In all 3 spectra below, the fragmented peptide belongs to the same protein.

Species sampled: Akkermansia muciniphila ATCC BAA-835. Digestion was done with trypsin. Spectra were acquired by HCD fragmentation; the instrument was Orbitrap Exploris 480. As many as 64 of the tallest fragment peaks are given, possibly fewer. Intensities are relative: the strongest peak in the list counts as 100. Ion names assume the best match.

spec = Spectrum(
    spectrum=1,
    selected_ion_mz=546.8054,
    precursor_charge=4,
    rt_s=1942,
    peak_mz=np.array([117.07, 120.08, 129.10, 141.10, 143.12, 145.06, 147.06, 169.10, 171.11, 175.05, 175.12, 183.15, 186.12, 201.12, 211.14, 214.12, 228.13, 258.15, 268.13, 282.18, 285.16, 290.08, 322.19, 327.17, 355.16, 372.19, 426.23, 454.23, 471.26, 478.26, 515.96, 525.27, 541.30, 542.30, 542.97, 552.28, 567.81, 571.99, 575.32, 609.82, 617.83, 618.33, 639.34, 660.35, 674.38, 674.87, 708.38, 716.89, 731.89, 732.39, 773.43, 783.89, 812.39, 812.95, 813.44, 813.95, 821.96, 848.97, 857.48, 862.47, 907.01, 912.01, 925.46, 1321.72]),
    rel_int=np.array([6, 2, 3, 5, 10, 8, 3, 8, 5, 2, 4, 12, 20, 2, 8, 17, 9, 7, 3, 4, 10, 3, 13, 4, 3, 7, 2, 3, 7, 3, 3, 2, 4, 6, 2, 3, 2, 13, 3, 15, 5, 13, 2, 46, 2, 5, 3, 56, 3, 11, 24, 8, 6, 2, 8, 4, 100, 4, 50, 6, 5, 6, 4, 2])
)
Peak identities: 117.07 = a2; 120.08 = imm(F); 141.10 = int AP-28; 143.12 = int GL-28; 145.06 = b2; 169.10 = int AP; 171.11 = int GL; 175.12 = y1; 183.15 = int PI-28; 186.12 = int NV-28; 211.14 = int PI; 214.12 = int NV; 228.13 = int LN; 258.15 = b3; 268.13 = y4-17^2; 282.18 = int API; 285.16 = int GLN; 322.19 = y2; 355.16 = b4-17; 372.19 = b4; 454.23 = b5-17; 471.26 = b5; 478.26 = y11^3; 515.96 = y12^3; 525.27 = b6-17; 541.30 = y8^2; 542.30 = b6; 552.28 = y4; 571.99 = y14^3; 609.82 = y9^2; 639.34 = b7; 660.35 = y10^2; 708.38 = y11-17^2; 716.89 = y11^2; 773.43 = y12^2; 812.39 = y6; 812.95 = y13-18^2; 813.44 = y13-17^2; 821.96 = y13^2; 848.97 = y14-17^2; 857.48 = y14^2; 907.01 = y15^2
Putative peptide: SGLNVAPIITHRLPYTEFR
Confidence: secure

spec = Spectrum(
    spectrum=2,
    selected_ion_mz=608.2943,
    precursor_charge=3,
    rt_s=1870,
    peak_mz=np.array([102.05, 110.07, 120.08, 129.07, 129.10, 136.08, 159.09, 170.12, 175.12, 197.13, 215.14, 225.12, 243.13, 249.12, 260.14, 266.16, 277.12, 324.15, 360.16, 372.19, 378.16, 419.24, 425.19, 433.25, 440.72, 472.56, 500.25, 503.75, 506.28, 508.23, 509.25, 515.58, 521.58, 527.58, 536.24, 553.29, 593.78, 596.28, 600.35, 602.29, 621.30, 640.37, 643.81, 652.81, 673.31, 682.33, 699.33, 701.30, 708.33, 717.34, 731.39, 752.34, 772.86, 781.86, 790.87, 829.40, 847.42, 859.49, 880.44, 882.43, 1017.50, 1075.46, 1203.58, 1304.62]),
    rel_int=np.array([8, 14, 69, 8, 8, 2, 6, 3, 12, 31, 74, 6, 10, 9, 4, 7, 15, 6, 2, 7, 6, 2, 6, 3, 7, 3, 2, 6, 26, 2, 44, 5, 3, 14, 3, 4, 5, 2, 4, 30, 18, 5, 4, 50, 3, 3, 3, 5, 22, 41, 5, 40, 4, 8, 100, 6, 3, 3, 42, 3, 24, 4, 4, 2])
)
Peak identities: 102.05 = a1; 110.07 = imm(H); 120.08 = imm(F); 159.09 = imm(W); 175.12 = y1; 215.14 = a2; 225.12 = b2-18; 243.13 = b2; 249.12 = int FE-28; 266.16 = int HK; 277.12 = int FE; 324.15 = int WH; 360.16 = int FET-18; 372.19 = b3-18; 378.16 = int FET; 419.24 = y3; 425.19 = int TWH; 440.72 = y7^2; 500.25 = y8-18^2; 506.28 = y4; 509.25 = y8^2; 527.58 = y12^3; 553.29 = int TWHK; 593.78 = y9-17^2; 602.29 = y9^2; 621.30 = y5; 643.81 = y10-18^2; 652.81 = y10^2; 708.33 = y11-18^2; 717.34 = y11^2; 752.34 = y6; 781.86 = y12-18^2; 790.87 = y12^2; 847.42 = y13^2; 880.44 = y7; 1017.50 = y8; 1203.58 = y9; 1304.62 = y10
Putative peptide: EIFETWHKMDSMIR
Confidence: secure

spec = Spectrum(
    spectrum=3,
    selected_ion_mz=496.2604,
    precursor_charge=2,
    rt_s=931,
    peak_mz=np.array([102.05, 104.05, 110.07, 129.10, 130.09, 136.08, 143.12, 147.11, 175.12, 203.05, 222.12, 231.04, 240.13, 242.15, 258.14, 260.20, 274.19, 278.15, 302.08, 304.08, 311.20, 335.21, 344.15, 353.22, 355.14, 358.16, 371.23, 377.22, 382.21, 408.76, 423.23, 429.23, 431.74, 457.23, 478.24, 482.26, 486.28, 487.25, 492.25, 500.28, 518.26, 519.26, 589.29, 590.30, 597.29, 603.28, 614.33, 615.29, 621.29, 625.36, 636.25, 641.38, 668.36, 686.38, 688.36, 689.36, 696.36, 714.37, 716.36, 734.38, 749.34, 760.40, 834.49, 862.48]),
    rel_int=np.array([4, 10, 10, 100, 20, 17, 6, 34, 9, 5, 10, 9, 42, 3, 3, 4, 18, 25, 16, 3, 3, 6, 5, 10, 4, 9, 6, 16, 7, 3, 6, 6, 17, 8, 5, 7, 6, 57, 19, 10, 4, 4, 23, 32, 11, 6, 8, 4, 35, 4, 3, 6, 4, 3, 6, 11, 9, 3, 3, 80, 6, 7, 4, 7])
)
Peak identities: 102.05 = a1; 104.05 = imm(M); 129.10 = y1-18; 130.09 = y1-17; 147.11 = y1; 240.13 = b2-18; 258.14 = b2; 278.15 = y2; 344.15 = int EDV; 353.22 = b3-18; 358.16 = int LED; 371.23 = b3; 377.22 = y3; 423.23 = y7-17^2; 431.74 = y7^2; 457.23 = int LEDV; 482.26 = b4-18; 487.25 = precursor-18^2; 492.25 = y4; 500.28 = b4; 597.29 = b5-18; 603.28 = y5-18; 615.29 = b5; 621.29 = y5; 686.38 = a6; 696.36 = b6-18; 714.37 = b6; 716.36 = y6-18; 734.38 = y6
Putative peptide: EKLEDVMK
Confidence: secure

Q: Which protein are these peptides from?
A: L-threonine 3-dehydrogenase (tdh, B2UMC7).

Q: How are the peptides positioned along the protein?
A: EKLEDVMK (221-228), EIFETWHKMDSMIR (293-306), SGLNVAPIITHRLPYTEFR (307-325).

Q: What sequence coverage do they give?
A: 12%, that is 41 of 345 residues.